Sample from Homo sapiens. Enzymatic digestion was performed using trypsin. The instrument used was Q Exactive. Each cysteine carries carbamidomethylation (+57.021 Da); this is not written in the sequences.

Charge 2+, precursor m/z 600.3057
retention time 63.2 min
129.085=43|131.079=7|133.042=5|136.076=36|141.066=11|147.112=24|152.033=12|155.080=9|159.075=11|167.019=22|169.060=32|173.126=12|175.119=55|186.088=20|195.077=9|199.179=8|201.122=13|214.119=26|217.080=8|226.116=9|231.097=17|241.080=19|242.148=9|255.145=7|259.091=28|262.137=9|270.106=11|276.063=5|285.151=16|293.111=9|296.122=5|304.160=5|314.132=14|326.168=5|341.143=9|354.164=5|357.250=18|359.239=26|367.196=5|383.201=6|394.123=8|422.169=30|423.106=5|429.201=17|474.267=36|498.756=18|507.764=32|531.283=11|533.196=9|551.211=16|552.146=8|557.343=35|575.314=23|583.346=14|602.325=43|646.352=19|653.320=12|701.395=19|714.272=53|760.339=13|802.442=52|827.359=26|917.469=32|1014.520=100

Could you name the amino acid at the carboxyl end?
R, that is, arginine.

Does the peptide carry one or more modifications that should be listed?
No modification to report.

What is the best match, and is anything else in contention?
GQPDTVQDALR (confidence 99%)

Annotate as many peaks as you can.
ion	m/z
b2-NH3	169.06
y1	175.12
b2	186.09
a3	255.15
int. QPD	341.14
y3	359.24
y4	474.27
y9-H2O^2	498.76
y9^2	507.76
y5	602.33
y6	701.40
y7	802.44
y8	917.47
y9	1014.52
Further peaks fit a co-eluting peptide: EEIIYECDK (2+), giving y1 147.11, b2 259.09, y3 422.17, y4 551.21, y5 714.27, y6 827.36